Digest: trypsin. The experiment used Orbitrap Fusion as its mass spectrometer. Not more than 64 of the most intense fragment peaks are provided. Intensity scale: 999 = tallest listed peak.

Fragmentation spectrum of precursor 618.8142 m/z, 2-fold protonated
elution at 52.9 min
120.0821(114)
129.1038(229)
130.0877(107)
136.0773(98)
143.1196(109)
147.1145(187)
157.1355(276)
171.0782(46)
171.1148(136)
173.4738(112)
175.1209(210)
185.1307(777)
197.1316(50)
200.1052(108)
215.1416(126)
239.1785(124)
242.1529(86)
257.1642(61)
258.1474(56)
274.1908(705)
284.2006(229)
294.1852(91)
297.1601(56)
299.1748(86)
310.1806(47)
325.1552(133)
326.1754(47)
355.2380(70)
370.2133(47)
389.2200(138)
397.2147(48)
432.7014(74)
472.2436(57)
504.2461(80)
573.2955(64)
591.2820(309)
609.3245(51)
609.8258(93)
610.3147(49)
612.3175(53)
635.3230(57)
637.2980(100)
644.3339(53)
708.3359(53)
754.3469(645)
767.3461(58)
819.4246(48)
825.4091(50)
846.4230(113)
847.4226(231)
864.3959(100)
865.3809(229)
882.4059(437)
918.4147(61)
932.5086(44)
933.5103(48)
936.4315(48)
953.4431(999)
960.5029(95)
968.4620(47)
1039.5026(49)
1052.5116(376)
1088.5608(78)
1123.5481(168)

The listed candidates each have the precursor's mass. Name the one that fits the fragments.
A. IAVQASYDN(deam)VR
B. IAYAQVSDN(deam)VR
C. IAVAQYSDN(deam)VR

The answer is IAVAQYSDN(deam)VR, option C. b and y ions matched: 10 for A, 8 for B and 13 for C.

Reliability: 0.99
Peak assignments:
immonium Y: 136.0773
int(AV-CO): 143.1196
a2: 157.1355
int(AV): 171.1148
y1: 175.1209
b2: 185.1307
int(AQ): 200.1052
int(AVA): 242.1529
y2-NH3: 257.1642
y2: 274.1908
b3: 284.2006
int(VAQ): 299.1748
b4: 355.2380
int(AVAQ): 370.2133
y3: 389.2200
y7-H2O²⁺: 432.7014
y4: 504.2461
y5: 591.2820
p-NH3²⁺: 610.3147
y6: 754.3469
y7-H2O: 864.3959
y7-NH3: 865.3809
y7: 882.4059
y8: 953.4431
y9: 1052.5116
y10: 1123.5481